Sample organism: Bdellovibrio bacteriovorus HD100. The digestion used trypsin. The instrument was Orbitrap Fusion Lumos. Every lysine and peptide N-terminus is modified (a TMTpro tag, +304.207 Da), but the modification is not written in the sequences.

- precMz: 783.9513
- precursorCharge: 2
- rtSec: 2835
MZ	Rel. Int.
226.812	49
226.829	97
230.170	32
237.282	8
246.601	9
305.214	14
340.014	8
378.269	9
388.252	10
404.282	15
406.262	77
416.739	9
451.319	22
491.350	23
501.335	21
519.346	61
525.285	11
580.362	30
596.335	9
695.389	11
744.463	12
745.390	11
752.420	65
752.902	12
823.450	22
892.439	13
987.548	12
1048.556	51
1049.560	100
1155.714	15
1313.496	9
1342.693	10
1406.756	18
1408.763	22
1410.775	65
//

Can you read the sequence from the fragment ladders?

Given a precursor m/z of 783.9513 and a charge of 2+, the neutral mass equals 1565.888 Da.

y-ion ladder, read starting at the C-terminus, from H2O plus a proton (19.018):
y1 451.319: +432.301 = K(+304.21)
y2 580.362: +129.043 = E
y3 695.389: +115.027 = D
y4 752.420: +57.031 = G
y5 823.450: +71.030 = A
y7 1048.556: +225.106 = a mass that would fit P + Q
From the end of the y ladder to the whole peptide (MH+): 518.34 = a mass that would fit L/I + T, after taking off the terminal +304.21

From a start of one proton (1.007), the b ions read from the N-terminal end:
b1 406.262: +405.255 = T with the terminal +304.21
b2 519.346: +113.084 = L/I
b4 744.463: +225.117 = a mass that would fit P + Q
b(n) 987.548: +243.085 = a mass that would fit D + Q, or E + N, or G + W
From: last b ion; to: whole peptide (MH+ - H2O); difference: 561.34 = a mass that would fit E + K(+304.21)

Result: TL{225.117}AGDEK, incomplete where a mass is shown. L is written for L/I.

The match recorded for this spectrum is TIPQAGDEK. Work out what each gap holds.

225.117: PQ, 225.111 by calculation
The peptide's calculated mass is 1565.891 Da.

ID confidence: high, 99%
Explained peaks:
y(1) 451.319
y(2) 580.362
y(3) 695.389
y(4) 752.420
y(5) 823.450
y(7) 1048.556
b(1) 406.262
b(2) 519.346
b(4) 744.463
b(7) 987.548
b(2)-H2O 501.335
a(1) 378.269
a(2) 491.350
cleaved tag 305.214